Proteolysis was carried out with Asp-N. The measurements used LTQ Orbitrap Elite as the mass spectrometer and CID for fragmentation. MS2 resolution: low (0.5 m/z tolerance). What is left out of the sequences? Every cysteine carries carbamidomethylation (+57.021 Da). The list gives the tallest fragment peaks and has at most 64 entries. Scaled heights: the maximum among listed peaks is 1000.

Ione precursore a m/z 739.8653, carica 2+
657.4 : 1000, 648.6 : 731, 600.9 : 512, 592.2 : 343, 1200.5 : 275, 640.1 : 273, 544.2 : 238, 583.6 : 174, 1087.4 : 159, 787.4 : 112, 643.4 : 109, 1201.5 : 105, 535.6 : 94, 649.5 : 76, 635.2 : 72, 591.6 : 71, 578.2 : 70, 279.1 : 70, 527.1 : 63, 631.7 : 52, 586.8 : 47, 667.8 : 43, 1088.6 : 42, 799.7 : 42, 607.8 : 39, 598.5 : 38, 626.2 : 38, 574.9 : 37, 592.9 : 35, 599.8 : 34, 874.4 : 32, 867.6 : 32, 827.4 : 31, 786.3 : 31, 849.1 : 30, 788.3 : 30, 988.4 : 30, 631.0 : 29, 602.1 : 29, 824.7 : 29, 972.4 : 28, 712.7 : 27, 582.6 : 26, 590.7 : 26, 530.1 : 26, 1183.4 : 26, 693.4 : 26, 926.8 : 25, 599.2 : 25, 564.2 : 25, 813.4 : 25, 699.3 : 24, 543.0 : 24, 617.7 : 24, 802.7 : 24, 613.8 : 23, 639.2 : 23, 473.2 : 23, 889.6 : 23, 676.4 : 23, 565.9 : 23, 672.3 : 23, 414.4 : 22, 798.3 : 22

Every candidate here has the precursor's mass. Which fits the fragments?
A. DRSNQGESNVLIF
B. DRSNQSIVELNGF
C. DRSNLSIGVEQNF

A: DRSNQGESNVLIF.

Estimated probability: 0.99
What each peak is:
657.4: b12²⁺
600.9: b11²⁺
1200.5: b11
640.1: b6-H2O
544.2: b10²⁺
1087.4: b10
787.4: b7
1201.5: b11 13C
279.1: y2
1088.6: b10 13C
874.4: b8
788.3: b7 13C
1183.4: b11-NH3